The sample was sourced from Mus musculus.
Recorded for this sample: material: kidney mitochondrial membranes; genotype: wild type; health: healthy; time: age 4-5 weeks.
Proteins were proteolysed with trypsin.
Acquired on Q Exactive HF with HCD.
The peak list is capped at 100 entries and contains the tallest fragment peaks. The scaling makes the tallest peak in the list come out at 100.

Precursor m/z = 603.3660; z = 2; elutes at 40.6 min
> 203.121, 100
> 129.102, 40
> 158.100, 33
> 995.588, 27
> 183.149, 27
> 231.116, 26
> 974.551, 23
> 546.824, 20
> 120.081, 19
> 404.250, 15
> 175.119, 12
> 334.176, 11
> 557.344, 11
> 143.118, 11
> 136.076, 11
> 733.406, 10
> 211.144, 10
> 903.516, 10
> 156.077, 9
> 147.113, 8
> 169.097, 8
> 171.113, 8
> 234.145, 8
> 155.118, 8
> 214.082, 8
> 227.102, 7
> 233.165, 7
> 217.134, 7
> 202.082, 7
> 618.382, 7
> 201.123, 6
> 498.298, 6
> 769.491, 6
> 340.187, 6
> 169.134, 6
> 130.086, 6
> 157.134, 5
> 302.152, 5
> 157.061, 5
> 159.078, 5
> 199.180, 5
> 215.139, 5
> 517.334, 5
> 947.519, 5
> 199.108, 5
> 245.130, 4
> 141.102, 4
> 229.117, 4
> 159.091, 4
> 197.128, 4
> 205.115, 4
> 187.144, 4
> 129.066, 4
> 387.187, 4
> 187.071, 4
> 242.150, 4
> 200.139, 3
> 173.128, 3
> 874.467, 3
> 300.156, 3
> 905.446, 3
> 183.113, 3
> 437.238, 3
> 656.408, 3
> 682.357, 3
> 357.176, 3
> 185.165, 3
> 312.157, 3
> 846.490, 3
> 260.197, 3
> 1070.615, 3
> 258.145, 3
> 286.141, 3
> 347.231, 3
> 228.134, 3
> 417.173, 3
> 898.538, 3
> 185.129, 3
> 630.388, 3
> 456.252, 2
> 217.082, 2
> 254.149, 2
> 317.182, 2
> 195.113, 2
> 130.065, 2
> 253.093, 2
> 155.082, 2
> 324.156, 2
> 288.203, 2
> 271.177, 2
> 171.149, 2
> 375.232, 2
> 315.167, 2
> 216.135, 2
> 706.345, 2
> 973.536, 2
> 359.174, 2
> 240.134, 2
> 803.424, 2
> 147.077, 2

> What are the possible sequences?
LPPEIVPATLR
Assignment confidence: 0.99
Also possible: n/a

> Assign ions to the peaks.
y1 at 175.119, y2 at 288.203, y5 at 557.344, y6 at 656.408, y7 at 769.491, y8 at 898.538, y9 at 995.588, y9++ at 498.298, y10++ at 546.824, b2 at 211.144, b4 at 437.238, y2-NH3 at 271.177, a2 at 183.149

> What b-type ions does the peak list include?
b2 and b4.

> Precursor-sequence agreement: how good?
Taking 603.3663 as the calculated m/z, the error equals -0.4 ppm.